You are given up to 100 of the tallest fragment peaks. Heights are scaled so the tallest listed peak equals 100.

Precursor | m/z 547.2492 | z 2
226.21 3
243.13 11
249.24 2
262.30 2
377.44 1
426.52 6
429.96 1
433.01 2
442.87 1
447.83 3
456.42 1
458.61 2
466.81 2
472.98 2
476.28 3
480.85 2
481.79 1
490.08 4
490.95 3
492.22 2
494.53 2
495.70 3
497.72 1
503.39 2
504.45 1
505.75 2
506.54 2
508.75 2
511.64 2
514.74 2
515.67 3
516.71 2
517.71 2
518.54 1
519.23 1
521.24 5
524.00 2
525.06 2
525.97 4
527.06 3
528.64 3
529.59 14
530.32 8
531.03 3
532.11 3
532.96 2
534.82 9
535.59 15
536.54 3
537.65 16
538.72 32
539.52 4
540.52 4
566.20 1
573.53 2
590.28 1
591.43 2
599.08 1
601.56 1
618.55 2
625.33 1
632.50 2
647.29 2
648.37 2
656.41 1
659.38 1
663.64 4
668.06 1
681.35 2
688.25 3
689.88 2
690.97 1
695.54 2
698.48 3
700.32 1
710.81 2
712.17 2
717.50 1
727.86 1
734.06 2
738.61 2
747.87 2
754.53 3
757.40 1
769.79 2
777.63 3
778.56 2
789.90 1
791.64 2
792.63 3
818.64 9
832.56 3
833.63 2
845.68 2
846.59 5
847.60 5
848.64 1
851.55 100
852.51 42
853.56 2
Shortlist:
  NQPYDVDSR [99%]
Modifications: none
Chemical formula: C45H68N14O18
Error: +0.2 ppm
Intensity explained: 44%
Backbone bonds with an ion: 5 of 8
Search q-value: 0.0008
Order taken from the database: N1-Q2, V6-D7, S8-R9
Matched peaks: y_2 = 262.30 | y_6 = 754.53 | y_7 = 851.55 | b_2 = 243.13 | b_4 = 503.39 | b_5 = 618.55 | b_7 = 832.56 | b_2-NH3 = 226.21 | p-H2O++ = 538.72 | b_7 iso1 = 833.63 | y_7 iso1 = 852.51

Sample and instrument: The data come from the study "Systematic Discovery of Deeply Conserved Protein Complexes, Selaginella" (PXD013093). The sample derives from Selaginella moellendorffii. Conditions of this sample: run type: fraction series; material: green tissue; extract: native protein extract, size exclusion chromatography; fraction: SEC fraction 26. Cleaved with trypsin. These spectra were measured on Orbitrap Fusion Lumos. The fragment scans are low resolution (about ±0.5 m/z).